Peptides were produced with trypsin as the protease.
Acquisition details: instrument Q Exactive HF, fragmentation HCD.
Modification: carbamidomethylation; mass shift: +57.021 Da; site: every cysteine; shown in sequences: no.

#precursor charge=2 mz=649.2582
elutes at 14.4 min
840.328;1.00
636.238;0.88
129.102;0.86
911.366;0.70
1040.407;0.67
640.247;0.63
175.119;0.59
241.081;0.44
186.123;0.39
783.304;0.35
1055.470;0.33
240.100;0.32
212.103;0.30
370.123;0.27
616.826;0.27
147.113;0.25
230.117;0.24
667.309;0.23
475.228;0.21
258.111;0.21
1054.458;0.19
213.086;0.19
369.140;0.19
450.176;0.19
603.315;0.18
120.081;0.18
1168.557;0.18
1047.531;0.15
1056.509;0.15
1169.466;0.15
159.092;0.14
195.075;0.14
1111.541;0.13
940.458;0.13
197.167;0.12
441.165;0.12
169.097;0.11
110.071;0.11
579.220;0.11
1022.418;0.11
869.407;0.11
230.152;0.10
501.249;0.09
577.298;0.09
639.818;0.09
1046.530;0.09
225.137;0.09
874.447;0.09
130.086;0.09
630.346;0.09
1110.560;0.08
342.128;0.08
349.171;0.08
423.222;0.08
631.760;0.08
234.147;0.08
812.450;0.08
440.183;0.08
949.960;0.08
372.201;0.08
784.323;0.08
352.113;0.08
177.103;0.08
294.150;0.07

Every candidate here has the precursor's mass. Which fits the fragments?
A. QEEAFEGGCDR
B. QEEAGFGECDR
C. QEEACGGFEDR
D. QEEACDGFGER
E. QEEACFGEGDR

QEEAGFGECDR, listed as B. Matched fragment ions of the b and y series: 7 for A, 10 for B, 6 for C, 6 for D and 6 for E.

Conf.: firm
Ion assignments: immonium F = 120.081, y1 = 175.119, a2 = 230.117, b2-H2O = 240.100, b2-NH3 = 241.081, b2 = 258.111, b3-H2O = 369.140, b3-NH3 = 370.123, b4-H2O = 440.183, b4-NH3 = 441.165, y3 = 450.176, y4 = 579.220, y5 = 636.238, prec-H2O++ = 640.247, y6 = 783.304, y7 = 840.328, y8 = 911.366, y9 = 1040.407, y10 = 1169.466